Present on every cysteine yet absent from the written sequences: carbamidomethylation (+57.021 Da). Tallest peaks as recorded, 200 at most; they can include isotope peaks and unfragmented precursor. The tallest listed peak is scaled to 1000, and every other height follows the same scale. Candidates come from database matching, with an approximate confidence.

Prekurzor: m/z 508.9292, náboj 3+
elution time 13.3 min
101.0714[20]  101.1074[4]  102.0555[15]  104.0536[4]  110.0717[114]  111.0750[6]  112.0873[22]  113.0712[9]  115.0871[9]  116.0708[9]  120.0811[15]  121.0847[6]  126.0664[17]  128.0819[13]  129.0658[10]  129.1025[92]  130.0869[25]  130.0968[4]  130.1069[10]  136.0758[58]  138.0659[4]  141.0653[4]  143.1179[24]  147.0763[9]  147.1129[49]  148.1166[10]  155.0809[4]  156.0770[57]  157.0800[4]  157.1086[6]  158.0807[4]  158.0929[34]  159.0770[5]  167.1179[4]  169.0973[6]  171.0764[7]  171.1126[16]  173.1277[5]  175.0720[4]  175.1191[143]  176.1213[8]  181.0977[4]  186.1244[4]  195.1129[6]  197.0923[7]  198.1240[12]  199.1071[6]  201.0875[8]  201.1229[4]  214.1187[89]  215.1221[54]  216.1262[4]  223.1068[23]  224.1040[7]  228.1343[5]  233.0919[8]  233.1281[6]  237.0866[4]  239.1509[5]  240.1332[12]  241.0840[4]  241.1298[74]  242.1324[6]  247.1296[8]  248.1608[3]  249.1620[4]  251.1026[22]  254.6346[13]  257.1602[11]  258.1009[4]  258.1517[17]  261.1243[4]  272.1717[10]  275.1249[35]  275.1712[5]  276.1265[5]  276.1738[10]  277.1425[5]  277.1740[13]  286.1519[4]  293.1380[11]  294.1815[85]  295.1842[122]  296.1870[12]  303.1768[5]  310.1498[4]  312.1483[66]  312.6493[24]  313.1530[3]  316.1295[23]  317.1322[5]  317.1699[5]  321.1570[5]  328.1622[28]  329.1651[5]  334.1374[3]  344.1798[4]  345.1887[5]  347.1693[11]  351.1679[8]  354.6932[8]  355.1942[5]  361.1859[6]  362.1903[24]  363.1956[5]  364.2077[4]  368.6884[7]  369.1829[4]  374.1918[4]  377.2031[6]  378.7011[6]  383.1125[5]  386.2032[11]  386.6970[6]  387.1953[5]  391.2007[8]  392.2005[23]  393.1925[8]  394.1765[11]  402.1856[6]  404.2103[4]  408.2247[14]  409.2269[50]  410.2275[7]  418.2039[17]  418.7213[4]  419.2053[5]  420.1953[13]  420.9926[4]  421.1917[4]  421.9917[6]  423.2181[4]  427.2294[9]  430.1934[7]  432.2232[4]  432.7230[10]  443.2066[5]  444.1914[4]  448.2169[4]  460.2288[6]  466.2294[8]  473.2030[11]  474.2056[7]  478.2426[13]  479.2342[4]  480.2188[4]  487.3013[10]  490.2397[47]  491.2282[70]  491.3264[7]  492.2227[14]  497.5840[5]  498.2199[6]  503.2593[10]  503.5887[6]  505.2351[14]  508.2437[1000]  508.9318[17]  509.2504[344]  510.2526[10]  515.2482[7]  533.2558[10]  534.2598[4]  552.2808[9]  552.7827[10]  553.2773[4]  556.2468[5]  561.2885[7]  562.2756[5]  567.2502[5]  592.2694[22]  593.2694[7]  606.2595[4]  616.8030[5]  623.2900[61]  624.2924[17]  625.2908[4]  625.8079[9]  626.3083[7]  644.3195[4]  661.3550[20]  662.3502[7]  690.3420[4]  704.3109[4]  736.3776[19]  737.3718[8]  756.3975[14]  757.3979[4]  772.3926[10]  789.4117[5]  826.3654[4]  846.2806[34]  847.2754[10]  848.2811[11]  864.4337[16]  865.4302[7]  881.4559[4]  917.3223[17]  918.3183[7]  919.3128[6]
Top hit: HRVDDIQKEEQK
How sure: 0.99
Elemental formula: C63H105N21O23
Share of listed intensity explained: 19%
Bond coverage: 8 of 11
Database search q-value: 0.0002
Order not shown by the fragments: H1-D4
Peaks accounted for: immonium Q 101.0714; immonium K 101.1074; immonium E 102.0555; immonium H 110.0717; immonium H iso1 111.0750; immonium R-NH3 112.0873; y1-H2O 129.1025; y1-NH3 130.0869; y1-H2O iso1 130.1069; y1 147.1129; y1 iso1 148.1166; b4 2+ 254.6346; y2-H2O 257.1602; y2 275.1712; b2-NH3 277.1425; b5 2+ 312.1483; b5 2+ iso1 312.6493; b5 2+ iso2 313.1530; b6 2+ 368.6884; y3-H2O 386.2032; y6-NH3 2+ 386.6970; y6-NH3 2+ iso1 387.1953; y3 404.2103; b7 2+ 432.7230; parent-NH3 3+ 503.2593; parent 3+ 508.9318; y4-H2O 515.2482; y4 533.2558; y4 iso1 534.2598; b9-H2O 2+ 552.2808; b9-H2O 2+ iso1 552.7827; b9 2+ 561.2885; b5-NH3 606.2595; b10-H2O 2+ 616.8030; b5 623.2900; b5 iso1 624.2924; b5 iso2 625.2908; b10 2+ 625.8079; b10 2+ iso1 626.3083; y5-NH3 644.3195; y5 661.3550; b6 736.3776; y6 789.4117; b7 864.4337; b7 iso1 865.4302

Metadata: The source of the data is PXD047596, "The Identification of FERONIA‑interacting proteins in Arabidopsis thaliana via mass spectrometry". The sample was obtained from Arabidopsis thaliana. Immunoprecipitated proteins on beads denatured in GdmCl, filter-aided trypsin digestion, C18 StageTip desalting; nanoLC C18 90 min gradient, Orbitrap data-dependent top-20 HCD MS/MS. The digest was prepared with trypsin. Fragment spectra were generated by HCD and measured on Q Exactive HF-X.